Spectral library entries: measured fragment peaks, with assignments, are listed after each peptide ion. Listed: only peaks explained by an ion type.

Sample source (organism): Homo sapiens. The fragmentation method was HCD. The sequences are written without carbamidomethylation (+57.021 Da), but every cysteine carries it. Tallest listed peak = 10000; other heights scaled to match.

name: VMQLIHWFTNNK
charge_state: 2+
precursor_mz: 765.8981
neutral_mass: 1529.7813
mz: [1055.548, 946.441, 929.433, 809.390, 716.357, 650.842, 642.330, 623.310, 476.243, 473.726, 472.257, 459.212, 375.201, 359.173, 261.155, 260.107, 244.128, 231.116, 203.121, 147.112, 130.086, 129.102, 120.080, 110.071]
abundance: [840, 5361, 752, 2896, 2316, 2177, 929, 2339, 2203, 779, 3022, 961, 2725, 6025, 3953, 975, 828, 2012, 4319, 2661, 2573, 7329, 6416, 10000]
label: ["b8", "y7", "y7-NH3", "y6", "y11^2+", "y10^2+", "y10-NH3^2+", "y5", "y4", "y7^2+", "b4", "y4-NH3", "y3", "b3", "y2", "int MQ", "y2-NH3", "b2", "a2", "y1", "y1-NH3", "y1-H2O", "immonium F", "immonium H"]
Certainty: very high, 99%